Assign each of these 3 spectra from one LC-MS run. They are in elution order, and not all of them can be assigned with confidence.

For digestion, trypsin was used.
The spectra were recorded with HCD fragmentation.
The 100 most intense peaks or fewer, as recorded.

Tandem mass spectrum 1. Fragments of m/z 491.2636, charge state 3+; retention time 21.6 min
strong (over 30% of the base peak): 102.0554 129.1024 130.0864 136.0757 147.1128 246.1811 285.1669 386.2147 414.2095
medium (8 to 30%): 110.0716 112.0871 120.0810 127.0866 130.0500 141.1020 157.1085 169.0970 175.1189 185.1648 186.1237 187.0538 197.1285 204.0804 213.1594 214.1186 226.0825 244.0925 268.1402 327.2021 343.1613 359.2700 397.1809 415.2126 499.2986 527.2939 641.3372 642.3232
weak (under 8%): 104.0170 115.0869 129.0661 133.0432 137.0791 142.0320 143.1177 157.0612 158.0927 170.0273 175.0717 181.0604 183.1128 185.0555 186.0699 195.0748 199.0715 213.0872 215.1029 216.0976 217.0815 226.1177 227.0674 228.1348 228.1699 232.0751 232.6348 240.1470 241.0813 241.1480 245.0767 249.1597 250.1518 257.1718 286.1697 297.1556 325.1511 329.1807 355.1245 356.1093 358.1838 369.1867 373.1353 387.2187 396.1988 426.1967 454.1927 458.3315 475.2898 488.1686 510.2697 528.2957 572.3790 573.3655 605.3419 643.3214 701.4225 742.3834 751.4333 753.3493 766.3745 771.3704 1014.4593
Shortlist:
- RQEIN[Deamidated]EENVIVK (0.95)
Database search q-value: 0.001
Peaks accounted for:
147.1128	y1+
246.1811	y2+
359.2700	y3+
458.3315	y4+
572.3790	y5+
701.4225	y6+
285.1669	b2+
414.2095	b3+
527.2939	b4+
642.3232	b5+
771.3704	b6+
1014.4593	b8+
129.1024	y1-H2O+
130.0864	y1-NH3+
228.1699	y2-H2O+
268.1402	b2-NH3+
396.1988	b3-H2O+
397.1809	b3-NH3+
510.2697	b4-NH3+
753.3493	b6-H2O+
257.1718	a2+
386.2147	a3+
499.2986	a4+
325.1511	ENV-H2O internal
327.2021	NVI internal
343.1613	ENV internal
355.1245	EEN-H2O internal
373.1353	EEN internal
102.0554	imm(E)
112.0871	imm(R-NH3)
286.1697	b2+ 13C
387.2187	a3+ 13C
415.2126	b3+ 13C
528.2957	b4+ 13C
643.3214	b5+ 13C

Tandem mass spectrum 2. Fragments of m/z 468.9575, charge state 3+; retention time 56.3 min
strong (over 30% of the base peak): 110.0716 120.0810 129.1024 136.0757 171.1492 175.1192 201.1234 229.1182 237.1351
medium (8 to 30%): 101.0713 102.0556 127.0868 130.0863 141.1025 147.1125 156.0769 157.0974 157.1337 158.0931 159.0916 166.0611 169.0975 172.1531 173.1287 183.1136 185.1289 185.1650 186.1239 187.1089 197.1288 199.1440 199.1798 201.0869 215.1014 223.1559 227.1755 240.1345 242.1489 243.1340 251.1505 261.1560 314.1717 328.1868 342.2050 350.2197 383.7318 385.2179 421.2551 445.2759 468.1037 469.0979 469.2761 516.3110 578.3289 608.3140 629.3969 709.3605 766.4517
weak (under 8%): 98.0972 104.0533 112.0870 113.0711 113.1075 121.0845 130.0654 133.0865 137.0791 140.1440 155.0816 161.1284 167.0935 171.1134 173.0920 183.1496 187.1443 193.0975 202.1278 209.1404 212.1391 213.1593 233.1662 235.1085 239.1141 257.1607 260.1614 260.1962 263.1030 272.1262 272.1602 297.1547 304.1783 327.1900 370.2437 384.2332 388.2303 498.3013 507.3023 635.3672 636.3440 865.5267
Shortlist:
- VVDLIVHIAK[Carbamidomethyl]QL (0.75)
Peaks accounted for:
260.1614	y2+
445.2759	y3+
516.3110	y4+
629.3969	y5+
766.4517	y6+
383.7318	y6++
865.5267	y7+
199.1440	b2+
314.1717	b3+
242.1489	y2-H2O+
243.1340	y2-NH3+
498.3013	y4-H2O+
171.1492	a2+
101.0713	imm(Q)
110.0716	imm(H)
172.1531	a2+ 13C
384.2332	y6++ 13C

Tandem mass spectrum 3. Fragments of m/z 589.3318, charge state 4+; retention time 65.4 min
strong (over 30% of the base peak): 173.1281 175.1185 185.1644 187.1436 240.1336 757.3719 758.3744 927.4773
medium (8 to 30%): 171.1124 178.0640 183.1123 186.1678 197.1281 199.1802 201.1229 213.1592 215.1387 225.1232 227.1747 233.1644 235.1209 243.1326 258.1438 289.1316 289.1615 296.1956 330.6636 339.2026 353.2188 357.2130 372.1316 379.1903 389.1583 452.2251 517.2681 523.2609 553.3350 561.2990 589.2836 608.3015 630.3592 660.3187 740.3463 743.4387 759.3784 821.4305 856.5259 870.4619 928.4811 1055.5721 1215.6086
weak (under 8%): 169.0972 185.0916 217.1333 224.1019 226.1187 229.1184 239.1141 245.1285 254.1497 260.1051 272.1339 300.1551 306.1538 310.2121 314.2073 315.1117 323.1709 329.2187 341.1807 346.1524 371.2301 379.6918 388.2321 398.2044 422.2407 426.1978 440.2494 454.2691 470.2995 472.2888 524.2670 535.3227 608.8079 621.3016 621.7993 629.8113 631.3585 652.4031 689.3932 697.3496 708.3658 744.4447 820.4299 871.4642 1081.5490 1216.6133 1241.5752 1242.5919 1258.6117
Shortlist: unassigned